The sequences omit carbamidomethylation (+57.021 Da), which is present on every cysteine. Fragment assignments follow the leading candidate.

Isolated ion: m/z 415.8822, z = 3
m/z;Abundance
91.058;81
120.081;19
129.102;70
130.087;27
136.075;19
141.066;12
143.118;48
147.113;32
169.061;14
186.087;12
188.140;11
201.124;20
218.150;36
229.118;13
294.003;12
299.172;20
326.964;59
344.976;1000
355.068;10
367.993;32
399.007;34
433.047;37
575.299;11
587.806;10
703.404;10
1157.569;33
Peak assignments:
129.102 → y1-H2O
130.087 → y1-NH3
147.113 → y1
169.061 → b2-NH3
186.087 → b2
201.124 → y2-NH3
218.150 → y2
575.299 → y5
587.806 → y10(2+)
703.404 → y6
1157.569 → y10-NH3
Proposed sequence: ANDLEKEVEAK
How sure: probable, 90%
Modifications: none
Chemical formula: C52H88N14O21
Matched intensity: 16%
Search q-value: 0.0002
Protein's organism: Flavobacterium johnsoniae
Precursor neutral mass: 1244.625 Da

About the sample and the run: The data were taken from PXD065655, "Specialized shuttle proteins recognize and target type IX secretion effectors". This sample is of Flavobacterium johnsoniae origin. Sample details: strain: CJ1827 (streptomycin-resistant derivative of ATCC 17061); material: cell lysate; medium: Casitone Yeast Extract (CYE); extract: anti-GFP co-immunoprecipitation after DSSO cross-linking. Digest: trypsin. Recorded on Q Exactive Plus. Fragment m/z values are singly charged equivalents where a charge could be assigned, and as recorded otherwise.